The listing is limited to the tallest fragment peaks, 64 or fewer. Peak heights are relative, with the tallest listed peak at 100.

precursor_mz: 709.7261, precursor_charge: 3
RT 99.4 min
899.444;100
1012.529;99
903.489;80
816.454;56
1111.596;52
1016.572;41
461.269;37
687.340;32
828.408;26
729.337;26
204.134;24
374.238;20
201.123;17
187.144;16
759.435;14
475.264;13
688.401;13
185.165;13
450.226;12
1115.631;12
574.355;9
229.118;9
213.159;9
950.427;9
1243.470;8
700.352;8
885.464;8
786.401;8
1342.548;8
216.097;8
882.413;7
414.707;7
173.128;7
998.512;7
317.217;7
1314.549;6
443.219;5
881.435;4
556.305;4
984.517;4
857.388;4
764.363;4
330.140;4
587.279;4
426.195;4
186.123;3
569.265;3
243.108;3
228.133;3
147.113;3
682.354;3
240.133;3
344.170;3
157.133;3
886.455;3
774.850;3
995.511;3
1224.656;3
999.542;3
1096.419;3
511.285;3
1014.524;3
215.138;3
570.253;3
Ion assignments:
mz,ion
147.11,y(1)
173.13,int. IS-CO
185.17,int. IV-CO
186.12,y(2)-H2O
201.12,int. IS
204.13,y(2)
213.16,int. IV
216.10,int. SGA
228.13,int. NI
229.12,int. DI
243.11,int. GAN
317.22,y(3)
330.14,int. SGAN
374.24,y(4)
414.71,b(7)^2
450.23,b(8)^2
461.27,y(5)
556.31,b(10)^2
574.36,y(6)
688.40,y(7)
729.34,b(6)
759.44,y(8)
816.45,y(9)
828.41,b(7)
881.44,b(8)-H2O
882.41,b(8)-NH3
886.46,y(10)-NH3
899.44,b(8)
903.49,y(10)
995.51,b(9)-NH3
999.54,y(11)-NH3
1012.53,b(9)
1016.57,y(11)
1111.60,b(10)
1115.63,y(12)
Peptide call: KDIENEVAIVISGANISGIGK
Match confidence: very strong, 99%
Lower-ranked matches: none
Mods: none; Explained intensity: 80%; Bond coverage: 15 of 20; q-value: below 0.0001; Source protein: Carbohydrate-binding domain-containing protein (IGS65_007965, A0AAX1K1I4); Position in protein: 429-449; Protein's organism: Streptococcus mutans

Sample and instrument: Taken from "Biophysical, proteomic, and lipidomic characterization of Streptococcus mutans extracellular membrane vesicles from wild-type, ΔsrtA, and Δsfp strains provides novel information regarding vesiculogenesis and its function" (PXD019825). This sample is of Streptococcus mutans serotype C origin. Experimental condition: material: cytoplasmic membrane; medium: Terleckyj defined medium; genotype: srtA deletion. Peptides were produced with trypsin as the protease. Run on Q Exactive HF.